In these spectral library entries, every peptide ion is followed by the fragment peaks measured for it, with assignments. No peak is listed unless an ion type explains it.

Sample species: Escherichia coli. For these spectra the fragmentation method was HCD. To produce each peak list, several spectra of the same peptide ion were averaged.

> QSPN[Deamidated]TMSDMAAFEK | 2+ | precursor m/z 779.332
671.786, 100% y12^2
1342.567, 30% y12
898.397, 27% y8
129.102, 25% y1-18
1029.437, 25% y9
198.087, 24% b2-18
147.113, 22% y1
1245.513, 22% y11
216.098, 21% b2
120.081, 19% immonium F
188.103, 17% a2
1130.484, 17% y10
770.320, 16% p-18^2
423.225, 15% y3
213.087, 13% internal PN[Deamidated]
314.134, 13% internal PN[Deamidated]T
696.338, 13% y6
494.262, 11% y4
662.781, 11% y12-18^2
130.086, 11% y1-17
276.155, 11% y2
258.145, 10% y2-18
296.124, 10% b3-17
565.300, 9% y5
199.071, 9% b2-17
811.365, 9% y7
647.234, 7% internal PN[Deamidated]TMSD
410.167, 7% b4-18
512.200, 6% b5-17
217.081, 5% internal N[Deamidated]T
189.087, 5% internal N[Deamidated]T-28
Probability: 99%